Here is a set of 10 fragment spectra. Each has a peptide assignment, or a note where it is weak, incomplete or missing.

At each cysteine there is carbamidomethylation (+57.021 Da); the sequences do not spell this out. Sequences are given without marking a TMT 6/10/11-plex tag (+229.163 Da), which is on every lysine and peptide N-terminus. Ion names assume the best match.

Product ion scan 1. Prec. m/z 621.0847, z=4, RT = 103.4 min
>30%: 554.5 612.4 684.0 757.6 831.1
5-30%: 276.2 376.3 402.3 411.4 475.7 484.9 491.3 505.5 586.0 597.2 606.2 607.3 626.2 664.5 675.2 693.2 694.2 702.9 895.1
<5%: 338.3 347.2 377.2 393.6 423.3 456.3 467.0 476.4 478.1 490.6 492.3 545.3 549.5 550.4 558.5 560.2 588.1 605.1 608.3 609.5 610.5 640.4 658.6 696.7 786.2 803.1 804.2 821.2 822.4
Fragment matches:
y1 +K: 376.3
y2 +D: 491.3
y3 +D: 606.2
y4 +S: 693.2
y4++: 347.2
y5++ +Q: 411.4
y6++ +F: 484.9
b3 +VSE: 545.3
b9++: 586.0
b11++ +PV: 684.0
b12++ +F: 757.6
b13++ +F: 831.1
b14++ +Q: 895.1
y1 isotope: 377.2
y2 isotope: 492.3
y3 isotope: 607.3
y4 isotope: 694.2
First choice: VSEGPRPFAPVFFQSDDK
Match probability: 99%

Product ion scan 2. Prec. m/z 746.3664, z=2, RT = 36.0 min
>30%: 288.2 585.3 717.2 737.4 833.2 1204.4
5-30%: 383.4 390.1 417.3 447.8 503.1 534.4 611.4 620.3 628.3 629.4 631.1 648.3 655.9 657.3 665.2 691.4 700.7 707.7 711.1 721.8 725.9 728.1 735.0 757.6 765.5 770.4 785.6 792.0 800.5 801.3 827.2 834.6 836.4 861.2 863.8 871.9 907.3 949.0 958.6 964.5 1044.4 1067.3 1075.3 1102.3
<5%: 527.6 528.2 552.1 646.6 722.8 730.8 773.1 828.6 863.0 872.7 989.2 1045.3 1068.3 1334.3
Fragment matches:
y2 +IR: 288.2
y7: 861.2
y9 +LQ: 1102.3
b1 +C: 390.1
b2 +L: 503.1
b3 +Q: 631.1
b8: 1204.4
b4-NH3: 728.1
precursor-H2O++: 737.4
First choice: CLQNPCSDIR
Match probability: 90%

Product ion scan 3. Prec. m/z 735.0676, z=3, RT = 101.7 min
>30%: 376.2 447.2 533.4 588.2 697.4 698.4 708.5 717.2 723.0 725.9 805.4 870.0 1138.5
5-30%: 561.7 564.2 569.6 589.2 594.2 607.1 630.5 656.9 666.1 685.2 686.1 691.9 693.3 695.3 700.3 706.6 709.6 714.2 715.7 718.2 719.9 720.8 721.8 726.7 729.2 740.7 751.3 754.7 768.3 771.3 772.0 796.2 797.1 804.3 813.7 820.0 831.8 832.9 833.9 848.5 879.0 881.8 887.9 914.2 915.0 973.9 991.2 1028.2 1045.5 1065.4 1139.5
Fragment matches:
y1 +K: 376.2
y2 +A: 447.2
y3 +F: 594.2
y4 +T: 695.3
y7 +PCL: 1065.4
y7++: 533.4
y8++ +F: 607.1
b7: 1138.5
b7++: 569.6
b9++ +PC: 698.4
b10++ +L: 754.7
b11++ +T: 805.4
b12++ +F: 879.0
b12-H2O++: 870.0
precursor-H2O+++: 729.2
b7 isotope: 1139.5
First choice: IYQEDIFPCLTFAK
Match probability: 99%

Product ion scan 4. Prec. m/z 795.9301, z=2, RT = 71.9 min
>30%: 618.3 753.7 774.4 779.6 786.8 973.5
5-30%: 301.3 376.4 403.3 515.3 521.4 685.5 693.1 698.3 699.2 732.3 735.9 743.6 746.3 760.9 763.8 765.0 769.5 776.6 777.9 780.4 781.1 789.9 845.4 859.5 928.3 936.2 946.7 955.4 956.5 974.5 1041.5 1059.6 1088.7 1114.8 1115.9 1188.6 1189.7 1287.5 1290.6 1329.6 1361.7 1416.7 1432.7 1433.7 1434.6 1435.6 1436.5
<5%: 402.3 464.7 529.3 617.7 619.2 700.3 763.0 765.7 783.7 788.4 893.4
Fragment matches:
y3 +VER: 403.3
y6 +SLE: 732.3
y7 +L: 845.4
y8 +Q: 973.5
y9 +D: 1088.7
y11 +TT: 1290.6
b1 +A: 301.3
b2 +T: 402.3
b4 +TD: 618.3
b5 +Q: 746.3
b6 +L: 859.5
b7 +S: 946.7
b8 +L: 1059.6
b9 +E: 1188.6
b11 +VE: 1416.7
y4-NH3: 515.3
y8-H2O: 955.4
y8-NH3: 956.5
b8-H2O: 1041.5
precursor-H2O++: 786.8
b4 isotope: 619.2
y8 isotope: 974.5
First choice: ATTDQLSLEVER
Match probability: 99%

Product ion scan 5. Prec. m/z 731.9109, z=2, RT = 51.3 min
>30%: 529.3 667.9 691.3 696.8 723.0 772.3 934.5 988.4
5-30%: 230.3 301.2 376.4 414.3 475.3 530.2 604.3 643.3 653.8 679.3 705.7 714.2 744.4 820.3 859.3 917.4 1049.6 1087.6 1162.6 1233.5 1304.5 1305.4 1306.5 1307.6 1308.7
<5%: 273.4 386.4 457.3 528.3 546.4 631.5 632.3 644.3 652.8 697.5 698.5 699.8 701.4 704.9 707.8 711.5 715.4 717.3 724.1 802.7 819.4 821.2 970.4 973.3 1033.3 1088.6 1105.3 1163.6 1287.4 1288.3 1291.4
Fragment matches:
y1 +K: 376.4
y2 +V: 475.3
y3 +E: 604.3
y4 +S: 691.3
y5 +E: 820.3
y6 +N: 934.5
y7 +D: 1049.6
y8 +L: 1162.6
b1 +A: 301.2
b2 +L: 414.3
b3 +D: 529.3
b4 +N: 643.3
b5 +E: 772.3
b6 +S: 859.3
b7 +E: 988.4
b8 +V: 1087.6
y2-H2O: 457.3
y6-NH3: 917.4
b7-H2O: 970.4
a1: 273.4
a2: 386.4
a5: 744.4
precursor-H2O++: 723.0
b3 isotope: 530.2
y5 isotope: 821.2
b8 isotope: 1088.6
y8 isotope: 1163.6
First choice: ALDNESEVK
Match probability: 99%

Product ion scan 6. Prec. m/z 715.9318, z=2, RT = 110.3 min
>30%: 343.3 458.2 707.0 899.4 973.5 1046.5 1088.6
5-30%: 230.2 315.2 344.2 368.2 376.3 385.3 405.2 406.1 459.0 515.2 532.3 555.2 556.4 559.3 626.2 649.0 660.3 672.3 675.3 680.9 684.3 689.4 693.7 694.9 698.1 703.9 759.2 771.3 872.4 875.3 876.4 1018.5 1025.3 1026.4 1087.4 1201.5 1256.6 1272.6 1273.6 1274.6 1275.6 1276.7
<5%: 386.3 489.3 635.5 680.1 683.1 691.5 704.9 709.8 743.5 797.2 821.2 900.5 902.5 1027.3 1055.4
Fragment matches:
y3 +PIR: 385.3
y4 +F: 532.3
y5 +Q: 660.3
y7 +LV: 872.4
y8 +T: 973.5
y9 +D: 1088.6
b1 +L: 343.3
b2 +D: 458.2
b3 +T: 559.3
b4 +L: 672.3
b5 +V: 771.3
b6 +Q: 899.4
b7 +F: 1046.5
b9 +PI: 1256.6
y3-NH3: 368.2
y4-NH3: 515.2
a1: 315.2
a5: 743.5
a7: 1018.5
precursor-H2O++: 707.0
b2 isotope: 459.0
b6 isotope: 900.5
First choice: LDTLVQFPIR
Match probability: 99%

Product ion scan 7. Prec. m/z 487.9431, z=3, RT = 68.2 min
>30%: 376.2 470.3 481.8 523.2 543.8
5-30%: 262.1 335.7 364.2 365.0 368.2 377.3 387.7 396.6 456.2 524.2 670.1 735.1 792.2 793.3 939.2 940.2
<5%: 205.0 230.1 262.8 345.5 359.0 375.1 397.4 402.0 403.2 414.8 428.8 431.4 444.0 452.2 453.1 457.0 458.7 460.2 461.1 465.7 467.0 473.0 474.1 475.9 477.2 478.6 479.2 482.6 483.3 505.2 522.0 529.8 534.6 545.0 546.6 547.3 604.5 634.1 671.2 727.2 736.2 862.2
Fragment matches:
y1 +K: 376.2
y2 +F: 523.2
y2++: 262.1
y3 +F: 670.1
y3++: 335.7
y4 +G: 727.2
y4++: 364.2
y5++ +T: 414.8
y6++ +E: 479.2
b3 +FQE: 634.1
b4 +T: 735.1
b4++: 368.2
b5 +G: 792.2
b5++: 396.6
b6 +F: 939.2
b6++: 470.3
b7++ +F: 543.8
b5-H2O++: 387.7
precursor-H2O+++: 481.8
y1 isotope: 377.3
y2 isotope: 524.2
y3 isotope: 671.2
b4 isotope: 736.2
b5 isotope: 793.3
b6 isotope: 940.2
First choice: FQETGFFK
Match probability: 99%

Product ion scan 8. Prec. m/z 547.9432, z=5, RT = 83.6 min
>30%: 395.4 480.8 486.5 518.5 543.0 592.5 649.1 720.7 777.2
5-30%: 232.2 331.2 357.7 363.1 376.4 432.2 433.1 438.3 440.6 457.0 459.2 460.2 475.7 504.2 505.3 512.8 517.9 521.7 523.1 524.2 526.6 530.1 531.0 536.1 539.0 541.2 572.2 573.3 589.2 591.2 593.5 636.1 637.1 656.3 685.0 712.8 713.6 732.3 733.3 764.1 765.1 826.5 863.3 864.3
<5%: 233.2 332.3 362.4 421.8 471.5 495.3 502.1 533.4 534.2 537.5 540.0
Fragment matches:
y1 +K: 376.4
y3 +NV: 589.2
y6++ +ERP: 486.5
y7++ +I: 543.0
y9++ +IV: 649.1
y9+++: 433.1
y11++ +GA: 712.8
y12+++ +Q: 518.5
b5++: 536.1
b9++: 720.7
b11++ +IV: 826.5
b6++ or y8++: 592.5
y12++ or b10++: 777.2
First choice: KLQNQLQGAIVIERPNVK
Match probability: 99%

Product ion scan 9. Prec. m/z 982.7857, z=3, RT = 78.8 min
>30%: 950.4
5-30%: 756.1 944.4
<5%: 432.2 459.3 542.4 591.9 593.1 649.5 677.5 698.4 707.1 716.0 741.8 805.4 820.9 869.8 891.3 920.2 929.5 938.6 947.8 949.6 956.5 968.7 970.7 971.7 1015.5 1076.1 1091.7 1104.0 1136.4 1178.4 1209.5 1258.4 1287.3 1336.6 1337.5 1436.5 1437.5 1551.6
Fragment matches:
b6++: 459.3
b10++: 698.4
b8-H3PO4++: 542.4
b9-H3PO4++: 591.9
b10-H3PO4++: 649.5
b11-H3PO4++: 707.1
precursor-H3PO4+++: 950.4
First choice: SDISERPS(+79.97)VDDVESETGSTGALETR
Match probability: 80%
Competing matches: SDIS(+79.97)ERPSVDDVESETGSTGALETR (prob. 10%)

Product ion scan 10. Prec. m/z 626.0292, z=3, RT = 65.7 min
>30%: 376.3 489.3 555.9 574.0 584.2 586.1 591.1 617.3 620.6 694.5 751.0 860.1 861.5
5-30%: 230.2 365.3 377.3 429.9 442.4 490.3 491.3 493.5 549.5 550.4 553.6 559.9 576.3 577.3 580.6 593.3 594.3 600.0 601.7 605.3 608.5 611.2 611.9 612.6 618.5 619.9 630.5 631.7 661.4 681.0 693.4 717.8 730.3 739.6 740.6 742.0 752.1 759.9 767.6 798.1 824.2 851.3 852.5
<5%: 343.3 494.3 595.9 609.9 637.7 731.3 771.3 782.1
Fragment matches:
y1 +K: 376.3
y2 +L: 489.3
y3 +Q: 617.3
y4 +L: 730.3
y10++: 767.6
b1 +L: 343.3
b7++: 574.0
b9++ +LQ: 694.5
b10++ +L: 751.0
b5++ or y5++: 429.9
y1 isotope: 377.3
y2 isotope: 490.3
y4 isotope: 731.3
First choice: LRTEECQLQLK
Match probability: 99%

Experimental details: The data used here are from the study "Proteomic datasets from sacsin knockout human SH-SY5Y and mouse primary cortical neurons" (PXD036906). organism=Mus musculus. enzyme=trypsin. Tandem mass spectra were obtained by CID. Fragment masses are of low resolution, good to about 0.5 m/z.